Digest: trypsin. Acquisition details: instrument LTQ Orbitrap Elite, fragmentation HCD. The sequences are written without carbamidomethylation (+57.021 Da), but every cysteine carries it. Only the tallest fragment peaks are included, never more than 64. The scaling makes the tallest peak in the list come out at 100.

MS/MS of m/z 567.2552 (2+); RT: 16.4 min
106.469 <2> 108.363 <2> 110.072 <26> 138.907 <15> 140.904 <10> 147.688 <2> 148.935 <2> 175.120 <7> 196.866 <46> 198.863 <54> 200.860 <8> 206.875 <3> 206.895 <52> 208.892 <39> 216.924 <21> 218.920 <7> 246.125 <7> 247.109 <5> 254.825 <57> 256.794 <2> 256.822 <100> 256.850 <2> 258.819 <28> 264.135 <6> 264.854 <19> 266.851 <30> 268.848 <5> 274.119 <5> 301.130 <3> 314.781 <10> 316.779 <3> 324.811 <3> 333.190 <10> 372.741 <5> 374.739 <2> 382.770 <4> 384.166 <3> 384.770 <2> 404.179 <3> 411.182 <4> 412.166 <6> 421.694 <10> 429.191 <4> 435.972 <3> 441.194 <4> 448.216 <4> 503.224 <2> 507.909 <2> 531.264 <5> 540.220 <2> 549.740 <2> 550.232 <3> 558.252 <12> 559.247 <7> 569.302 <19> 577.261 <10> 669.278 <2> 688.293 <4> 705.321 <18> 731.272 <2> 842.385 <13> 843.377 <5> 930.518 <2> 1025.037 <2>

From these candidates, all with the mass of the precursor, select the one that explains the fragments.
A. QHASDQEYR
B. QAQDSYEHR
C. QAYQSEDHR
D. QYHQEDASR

Option D.

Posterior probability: 99%
Interpreted peaks: y1 at 175.120 | y3 at 333.190 | y4 at 448.216 | y5 at 577.261 | y6 at 705.321 | y7 at 842.385 | y7(2+) at 421.694 | y8(2+) at 503.224 | b3 at 429.191 | y5-H2O at 559.247 | y6-NH3 at 688.293 | b2-H2O at 274.119 | b3-H2O at 411.182 | b3-NH3 at 412.166 | b4-NH3 at 540.220 | a2 at 264.135 | precursor-H2O(2+) at 558.252 | immonium H at 110.072